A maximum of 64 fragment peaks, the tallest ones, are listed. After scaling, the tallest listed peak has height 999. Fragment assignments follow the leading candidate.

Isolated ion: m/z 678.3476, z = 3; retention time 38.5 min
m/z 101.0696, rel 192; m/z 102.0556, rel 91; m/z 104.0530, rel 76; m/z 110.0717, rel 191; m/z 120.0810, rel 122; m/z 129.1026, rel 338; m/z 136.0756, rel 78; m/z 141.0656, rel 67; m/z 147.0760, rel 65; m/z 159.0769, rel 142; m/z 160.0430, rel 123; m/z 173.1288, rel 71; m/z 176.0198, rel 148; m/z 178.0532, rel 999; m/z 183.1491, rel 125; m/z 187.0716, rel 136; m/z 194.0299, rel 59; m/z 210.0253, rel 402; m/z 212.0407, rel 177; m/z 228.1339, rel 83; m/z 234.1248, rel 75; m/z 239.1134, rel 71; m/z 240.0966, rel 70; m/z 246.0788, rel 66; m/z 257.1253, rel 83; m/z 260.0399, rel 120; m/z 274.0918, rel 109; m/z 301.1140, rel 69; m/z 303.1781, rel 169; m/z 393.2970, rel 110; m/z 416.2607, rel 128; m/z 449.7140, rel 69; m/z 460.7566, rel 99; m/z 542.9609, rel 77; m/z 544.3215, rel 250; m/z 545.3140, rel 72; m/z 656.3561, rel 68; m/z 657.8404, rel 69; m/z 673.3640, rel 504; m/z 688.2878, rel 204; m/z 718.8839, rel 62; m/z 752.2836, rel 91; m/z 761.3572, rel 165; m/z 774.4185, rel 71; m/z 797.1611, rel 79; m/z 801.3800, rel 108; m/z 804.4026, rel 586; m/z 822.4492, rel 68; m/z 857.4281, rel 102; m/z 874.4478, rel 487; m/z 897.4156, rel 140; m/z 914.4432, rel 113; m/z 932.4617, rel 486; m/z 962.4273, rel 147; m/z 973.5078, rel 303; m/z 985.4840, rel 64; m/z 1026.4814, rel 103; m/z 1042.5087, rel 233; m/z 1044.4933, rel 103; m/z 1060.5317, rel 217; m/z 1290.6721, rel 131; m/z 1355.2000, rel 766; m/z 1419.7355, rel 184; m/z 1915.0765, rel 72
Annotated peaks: {"Q immonium": 101.0696, "E immonium": 102.0556, "M immonium": 104.0530, "F immonium": 120.0810, "y(1)": 147.0760, "a(2)": 159.0769, "b(2)": 187.0716, "b(3)": 301.1140, "y(2)": 303.1781, "y(3)": 416.2607, "y(4)": 544.3215, "y(5)": 673.3640, "b(7)": 761.3572, "y(6)": 804.4026, "b(8)": 874.4478, "y(7)-H2O": 914.4432, "y(7)": 932.4617, "b(9)": 973.5078, "y(8)-H2O": 1042.5087, "y(8)": 1060.5317}
Best candidate: GENFNKALVQQMEQLRQ
Posterior probability: 99%
PTMs: none; Molecular formula: C86H141N27O28S; Monoisotopic mass: 2032.0160 Da; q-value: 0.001; From protein: Apolipoprotein A-IV (APOA4, P06727); Position in protein: 311-327; Precursor neutral mass: 2032.021 Da; Residues whose order the peaks leave open: G1-E2, F4-A7

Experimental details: The sample comes from Homo sapiens. Sample details: material: serum. Data were acquired on peptides that had not been treated with a protease. Which instrument? Q Exactive.